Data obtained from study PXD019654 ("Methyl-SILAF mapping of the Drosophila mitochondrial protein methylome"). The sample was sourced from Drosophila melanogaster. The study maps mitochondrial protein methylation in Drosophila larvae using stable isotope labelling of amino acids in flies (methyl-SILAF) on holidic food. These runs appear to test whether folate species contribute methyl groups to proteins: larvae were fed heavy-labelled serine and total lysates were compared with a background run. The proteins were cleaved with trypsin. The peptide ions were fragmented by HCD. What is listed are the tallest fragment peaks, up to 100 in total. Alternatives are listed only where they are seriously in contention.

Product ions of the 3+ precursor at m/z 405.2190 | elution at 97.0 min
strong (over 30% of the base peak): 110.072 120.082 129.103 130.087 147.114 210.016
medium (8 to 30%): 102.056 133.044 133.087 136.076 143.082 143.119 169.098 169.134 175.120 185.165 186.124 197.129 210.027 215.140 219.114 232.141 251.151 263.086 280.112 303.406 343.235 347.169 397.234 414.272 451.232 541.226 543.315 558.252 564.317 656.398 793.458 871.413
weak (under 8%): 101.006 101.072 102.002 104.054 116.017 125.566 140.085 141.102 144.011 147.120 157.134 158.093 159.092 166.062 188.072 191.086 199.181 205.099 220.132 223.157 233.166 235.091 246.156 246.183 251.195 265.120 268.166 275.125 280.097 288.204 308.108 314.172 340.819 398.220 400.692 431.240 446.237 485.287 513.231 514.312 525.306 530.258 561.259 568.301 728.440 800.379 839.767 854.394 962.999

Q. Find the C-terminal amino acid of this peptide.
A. Lysine, symbol K.

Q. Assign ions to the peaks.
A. y1 147.114 | y2 246.183 | y3 343.235 | y4 414.272 | y5 543.315 | y6 656.398 | y7 793.458 | y7++ 397.234 | b2 308.108 | b4 558.252 | b6 800.379 | b6++ 400.692 | b7 871.413 | y1-H2O 129.103 | y1-NH3 130.087 | y5-H2O 525.306 | a1 133.044 | a2 280.112 | a4 530.258 | int(APV) 268.166 | int(LEA) 314.172 | int(FLH) 398.220 | int(HLEA) 451.232 | imm. E 102.056 | imm. H 110.072 | imm. F 120.082

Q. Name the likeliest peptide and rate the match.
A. C(+57.02)FLHLEAPVK (firm, 99%)

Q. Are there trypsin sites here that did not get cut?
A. Zero.

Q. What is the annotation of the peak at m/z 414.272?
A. Identity of m/z 414.272: y4 - the last 4 residues (APVK), charge 1+.

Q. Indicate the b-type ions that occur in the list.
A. b2, b4, b6 and b7.